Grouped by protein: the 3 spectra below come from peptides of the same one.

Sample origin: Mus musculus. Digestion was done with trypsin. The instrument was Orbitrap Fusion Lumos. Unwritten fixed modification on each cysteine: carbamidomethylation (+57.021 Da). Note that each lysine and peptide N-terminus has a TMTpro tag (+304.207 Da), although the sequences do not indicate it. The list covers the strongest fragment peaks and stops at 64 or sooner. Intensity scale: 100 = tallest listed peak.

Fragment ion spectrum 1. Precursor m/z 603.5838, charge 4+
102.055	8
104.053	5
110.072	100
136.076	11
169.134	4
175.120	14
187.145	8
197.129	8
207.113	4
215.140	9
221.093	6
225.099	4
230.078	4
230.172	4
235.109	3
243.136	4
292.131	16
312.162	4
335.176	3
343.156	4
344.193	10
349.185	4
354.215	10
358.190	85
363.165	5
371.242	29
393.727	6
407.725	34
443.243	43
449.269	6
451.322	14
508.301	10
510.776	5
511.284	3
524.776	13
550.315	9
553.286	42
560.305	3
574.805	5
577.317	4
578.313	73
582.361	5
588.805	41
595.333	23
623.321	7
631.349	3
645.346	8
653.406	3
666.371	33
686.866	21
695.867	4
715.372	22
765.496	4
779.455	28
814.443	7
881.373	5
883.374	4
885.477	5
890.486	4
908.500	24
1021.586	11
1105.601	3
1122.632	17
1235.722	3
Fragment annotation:
m/z 175.12: y1 +R
m/z 371.24: y3 +PV
m/z 508.30: y4 +H
m/z 595.33: y5 +S
m/z 666.37: y6 +A
m/z 779.46: y7 +L
m/z 908.50: y8 +E
m/z 1021.59: y9 +L
m/z 1122.63: y10 +T
m/z 1235.72: y11 +I
m/z 449.27: b2 +GS
m/z 578.31: b3 +E
m/z 715.37: b4 +H
m/z 358.19: b4++
m/z 814.44: b5 +V
m/z 407.73: b5++
m/z 885.48: b6 +A
m/z 443.24: b6++
m/z 524.78: b7++ +Y
m/z 553.29: b8++ +G
m/z 588.81: b9++ +A
m/z 645.35: b10++ +I
m/z 695.87: b11++ +T
m/z 354.22: y3-NH3
m/z 577.32: y5-H2O
m/z 890.49: y8-H2O
m/z 1105.60: y10-NH3
m/z 560.31: b3-H2O
m/z 349.19: b4-H2O++
m/z 686.87: b11-H2O++
m/z 550.32: a3
m/z 169.13: int PV-CO
m/z 187.15: int IT-CO
m/z 197.13: int PV
m/z 207.11: int AY-CO
m/z 215.14: int IT
m/z 221.09: int YG
m/z 225.10: int SH
m/z 235.11: int AY
m/z 243.14: int LE
m/z 292.13: int AYG
m/z 363.17: int AYGA
m/z 102.06: imm(E)
m/z 110.07: imm(H)
m/z 136.08: imm(Y)
Ranking:
#1 GSEHVAYGAITLELASHPVR	0.99

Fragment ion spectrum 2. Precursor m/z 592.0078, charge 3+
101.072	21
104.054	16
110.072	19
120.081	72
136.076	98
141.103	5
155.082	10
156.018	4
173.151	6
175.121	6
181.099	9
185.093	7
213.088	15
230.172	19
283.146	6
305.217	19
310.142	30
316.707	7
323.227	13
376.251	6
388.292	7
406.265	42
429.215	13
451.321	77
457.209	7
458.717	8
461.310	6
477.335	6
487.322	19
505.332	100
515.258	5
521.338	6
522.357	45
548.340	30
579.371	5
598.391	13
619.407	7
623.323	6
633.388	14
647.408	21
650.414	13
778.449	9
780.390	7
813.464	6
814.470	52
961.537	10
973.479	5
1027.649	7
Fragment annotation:
m/z 451.32: y1 +K
m/z 522.36: y2 +A
m/z 650.41: y3 +Q
m/z 813.46: y4 +Y
m/z 406.27: b1 +T
m/z 505.33: b2 +V
m/z 814.47: b5 +PPD
m/z 961.54: b6 +F
m/z 633.39: y3-NH3
m/z 487.32: b2-H2O
m/z 477.34: a2
m/z 185.09: int PD-CO
m/z 213.09: int PD
m/z 310.14: int PPD
m/z 457.21: int PPDF
m/z 101.07: imm(Q)
m/z 120.08: imm(F)
m/z 136.08: imm(Y)
m/z 305.22: intact tag
Ranking:
#1 TVPPDFYQAK	0.99

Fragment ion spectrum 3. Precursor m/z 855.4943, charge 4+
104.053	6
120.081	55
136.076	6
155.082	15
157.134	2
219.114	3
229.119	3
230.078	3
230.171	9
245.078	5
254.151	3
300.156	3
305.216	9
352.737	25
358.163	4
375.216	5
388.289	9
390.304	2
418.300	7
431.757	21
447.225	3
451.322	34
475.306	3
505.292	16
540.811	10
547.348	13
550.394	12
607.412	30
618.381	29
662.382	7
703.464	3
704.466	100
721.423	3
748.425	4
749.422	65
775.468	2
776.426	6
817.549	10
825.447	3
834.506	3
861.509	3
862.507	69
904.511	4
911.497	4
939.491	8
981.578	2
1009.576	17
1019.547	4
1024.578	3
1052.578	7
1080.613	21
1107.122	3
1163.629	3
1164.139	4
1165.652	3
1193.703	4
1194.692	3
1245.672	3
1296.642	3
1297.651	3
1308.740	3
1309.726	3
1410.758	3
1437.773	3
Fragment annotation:
m/z 451.32: y1 +K
m/z 550.39: y2 +V
m/z 607.41: y3 +G
m/z 704.47: y4 +P
m/z 352.74: y4++
m/z 817.55: y5 +L
m/z 418.30: b1 +L
m/z 547.35: b2 +E
m/z 618.38: b3 +A
m/z 749.42: b4 +M
m/z 862.51: b5 +L
m/z 1009.58: b6 +F
m/z 1080.61: b7 +A
m/z 1193.70: b8 +I
m/z 1437.77: b10 +DE
m/z 1163.63: b15++
m/z 390.30: a1
m/z 721.42: a4
m/z 834.51: a5
m/z 981.58: a6
m/z 155.08: int PG
m/z 219.11: int FA
m/z 229.12: int ID
m/z 230.08: int DN
m/z 245.08: int DE
m/z 254.15: int PGV
m/z 300.16: int AID
m/z 358.16: int IDE
m/z 447.23: int FAID
m/z 662.38: int NKD
m/z 775.47: int INKD
m/z 776.43: int NKDN
m/z 825.45: int KDNY
m/z 104.05: imm(M)
m/z 120.08: imm(F)
m/z 136.08: imm(Y)
m/z 305.22: intact tag
m/z 1164.14: b15++ M+1
Ranking:
#1 LEAMLFAIDEINKDNYLLPGVK	0.99

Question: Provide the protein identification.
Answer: Metabotropic glutamate receptor 3 (Grm3, Q9QYS2).

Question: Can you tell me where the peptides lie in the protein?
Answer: LEAMLFAIDEINKDNYLLPGVK (69-90), TVPPDFYQAK (190-199), GSEHVAYGAITLELASHPVR (312-331).

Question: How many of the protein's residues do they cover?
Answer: Coverage by residue: 52 of 879 (6%).